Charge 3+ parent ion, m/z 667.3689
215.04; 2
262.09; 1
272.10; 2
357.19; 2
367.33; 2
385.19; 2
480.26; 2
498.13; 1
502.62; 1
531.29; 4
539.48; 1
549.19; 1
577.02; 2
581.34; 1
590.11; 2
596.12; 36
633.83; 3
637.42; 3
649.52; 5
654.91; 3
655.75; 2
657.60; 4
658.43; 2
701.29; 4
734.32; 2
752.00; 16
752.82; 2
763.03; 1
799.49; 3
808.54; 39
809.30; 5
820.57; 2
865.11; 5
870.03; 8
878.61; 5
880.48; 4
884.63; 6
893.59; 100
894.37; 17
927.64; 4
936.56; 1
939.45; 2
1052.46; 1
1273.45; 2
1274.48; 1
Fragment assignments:
1273.45 → y11
637.42 → y11^2+
701.29 → y12^2+ +K
752.00 → y13^2+ +T
808.54 → y14^2+ +L
865.11 → y15^2+ +I
893.59 → y16^2+ +G
596.12 → y16^3+
215.04 → b2 +TI
272.10 → b3 +G
385.19 → b4 +I
939.45 → b9
870.03 → b16^2+
927.64 → b17^2+ +D
799.49 → y14-H2O^2+
884.63 → y16-H2O^2+
367.33 → b4-H2O
357.19 → a4
1274.48 → y11 isotope
Candidate peptides:
#1 TIGILTKPDLVDK[Carbamidomethyl]GTEDK [0.40]
#2 TIGILTKPDLVDKGTE[Carbamidomethyl]DK [0.30]
#3 something unlisted [0.30]

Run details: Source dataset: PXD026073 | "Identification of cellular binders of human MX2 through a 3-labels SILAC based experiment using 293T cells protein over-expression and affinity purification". The sample was obtained from Homo sapiens. SILAC-labelled 293T cells transfected with tagged constructs; streptavidin affinity purification; pooled samples on SDS-PAGE, in-gel trypsin digestion; nanoLC C18 reversed phase, Orbitrap Velos Pro, data-dependent Top20 CID. The sample: strain: 293T; material: cell lysate; extract: streptavidin affinity purification. Proteolysis was carried out with trypsin. Recorded on LTQ Orbitrap Velos. MS2 resolution: low (0.5 m/z tolerance).